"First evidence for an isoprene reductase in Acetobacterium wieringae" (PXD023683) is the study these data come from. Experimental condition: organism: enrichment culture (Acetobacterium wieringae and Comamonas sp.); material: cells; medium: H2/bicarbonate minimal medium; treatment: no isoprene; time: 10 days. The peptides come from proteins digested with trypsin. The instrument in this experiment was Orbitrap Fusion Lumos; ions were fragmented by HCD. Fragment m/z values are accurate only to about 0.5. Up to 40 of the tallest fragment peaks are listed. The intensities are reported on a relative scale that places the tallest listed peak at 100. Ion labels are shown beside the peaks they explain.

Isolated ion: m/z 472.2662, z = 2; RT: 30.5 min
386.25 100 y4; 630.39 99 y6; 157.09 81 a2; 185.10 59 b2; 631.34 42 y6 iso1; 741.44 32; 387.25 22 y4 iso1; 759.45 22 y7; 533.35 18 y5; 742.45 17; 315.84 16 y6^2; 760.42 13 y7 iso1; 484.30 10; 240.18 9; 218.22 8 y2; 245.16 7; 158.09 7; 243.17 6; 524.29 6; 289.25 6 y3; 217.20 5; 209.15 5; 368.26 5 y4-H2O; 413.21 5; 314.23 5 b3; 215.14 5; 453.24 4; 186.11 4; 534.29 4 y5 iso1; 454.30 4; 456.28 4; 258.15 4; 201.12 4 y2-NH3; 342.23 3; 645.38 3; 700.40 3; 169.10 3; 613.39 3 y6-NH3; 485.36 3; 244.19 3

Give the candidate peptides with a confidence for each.
ALEPFPAAK
Confidence in the match: high

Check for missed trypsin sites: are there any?
No site was missed.

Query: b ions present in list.
b2 and b3.

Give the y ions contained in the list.
y2, y3, y4, y5, y6 and y7.